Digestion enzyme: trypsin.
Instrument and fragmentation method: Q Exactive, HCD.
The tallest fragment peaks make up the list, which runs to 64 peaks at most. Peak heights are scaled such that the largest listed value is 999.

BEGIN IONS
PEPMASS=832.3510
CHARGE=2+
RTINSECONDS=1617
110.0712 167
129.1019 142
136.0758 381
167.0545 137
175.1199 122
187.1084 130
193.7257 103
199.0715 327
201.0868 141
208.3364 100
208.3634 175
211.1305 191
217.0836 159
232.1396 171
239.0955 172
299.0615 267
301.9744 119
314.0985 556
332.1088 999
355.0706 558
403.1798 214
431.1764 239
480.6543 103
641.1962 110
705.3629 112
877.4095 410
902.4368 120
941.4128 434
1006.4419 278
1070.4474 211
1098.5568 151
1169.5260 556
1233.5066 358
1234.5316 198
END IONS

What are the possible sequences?
DTDVYEGDYQM(ox)VGR (confidence 0.99)

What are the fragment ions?
136.0758: immonium Y, 175.1199: y1, 199.0715: b2-18, 217.0836: b2, 232.1396: y2, 314.0985: b3-18, 332.1088: b3, 403.1798: a4, 431.1764: b4, 705.3629: y6-64, 877.4095: y8-64, 941.4128: y8, 1070.4474: y9, 1169.5260: y10-64, 1233.5066: y10